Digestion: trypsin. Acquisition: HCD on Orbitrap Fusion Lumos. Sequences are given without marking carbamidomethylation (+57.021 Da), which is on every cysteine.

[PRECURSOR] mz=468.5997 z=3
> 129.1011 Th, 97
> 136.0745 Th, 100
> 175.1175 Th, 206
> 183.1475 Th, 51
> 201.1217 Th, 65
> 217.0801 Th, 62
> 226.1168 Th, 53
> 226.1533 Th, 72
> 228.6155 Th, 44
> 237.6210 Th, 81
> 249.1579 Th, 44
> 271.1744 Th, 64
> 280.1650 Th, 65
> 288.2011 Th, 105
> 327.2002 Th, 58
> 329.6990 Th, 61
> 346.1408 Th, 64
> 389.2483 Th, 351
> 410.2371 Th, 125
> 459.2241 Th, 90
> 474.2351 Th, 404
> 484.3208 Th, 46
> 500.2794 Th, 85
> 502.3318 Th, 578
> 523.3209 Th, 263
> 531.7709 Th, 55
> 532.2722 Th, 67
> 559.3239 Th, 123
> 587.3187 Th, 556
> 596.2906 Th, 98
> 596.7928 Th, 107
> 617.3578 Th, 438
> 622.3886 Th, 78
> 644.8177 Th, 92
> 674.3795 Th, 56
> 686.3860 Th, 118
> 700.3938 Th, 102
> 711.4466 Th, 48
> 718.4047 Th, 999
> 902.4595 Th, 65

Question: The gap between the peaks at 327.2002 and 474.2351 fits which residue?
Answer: The residue matching the gap of 147.0349 is methionine (M) with oxidation, residue mass 147.0354.

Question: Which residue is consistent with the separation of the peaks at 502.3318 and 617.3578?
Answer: The peaks are 115.0260 apart, matching aspartate (D) with residue mass 115.0269.

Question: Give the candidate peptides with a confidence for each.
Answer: KPTM(ox)LVTDLTLR
Confidence: very high, 99%

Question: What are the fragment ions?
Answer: 718.4047 y6+, 502.3318 y4+, 587.3187 b5+, 617.3578 y5+, 474.2351 b4+, 389.2483 y3+, 523.3209 b5-CH4SO+, 175.1175 y1+, 410.2371 b4-CH4SO+, 559.3239 a5+, 686.3860 b6+, 288.2011 y2+, 700.3938 y6-H2O+, 459.2241 int. PTM(ox)L, 237.6210 b4++, 622.3886 b6-CH4SO+, 226.1533 b2+, 902.4595 b8+, 201.1217 int. VT, 271.1744 y2-NH3+, 346.1408 int. PTM(ox), 217.0801 int. TD, 327.2002 b3+, 484.3208 y4-H2O+, 228.6155 b4-H2O++